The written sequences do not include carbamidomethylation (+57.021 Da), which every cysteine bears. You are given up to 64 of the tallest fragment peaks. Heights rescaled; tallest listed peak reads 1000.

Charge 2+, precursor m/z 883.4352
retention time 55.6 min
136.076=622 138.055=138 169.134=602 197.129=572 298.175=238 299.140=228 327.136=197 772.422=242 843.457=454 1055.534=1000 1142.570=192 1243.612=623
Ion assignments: 772.422: y7, 843.457: y8, 1055.534: y10, 1142.570: y11, 1243.612: y12, 327.136: b2, 299.140: a2, 169.134: int. PV-CO, 197.129: int. PV, 298.175: int. PVT, 136.076: immonium Y
Suggested sequence: YYPVTSPDAPDVSQVK
Posterior probability: 90%
Mods: none | Elemental formula: C80H120N18O27 | Explained intensity: 97% | Order not shown by the fragments: P3-V4, P7-D8, P10-K16

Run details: This sample is of Solanum lycopersicum origin. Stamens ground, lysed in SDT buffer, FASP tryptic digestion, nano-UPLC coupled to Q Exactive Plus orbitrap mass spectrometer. Conditions of this sample: strain: Micro-Tom; material: stamens from 10 mm floral buds. Proteolysis: trypsin.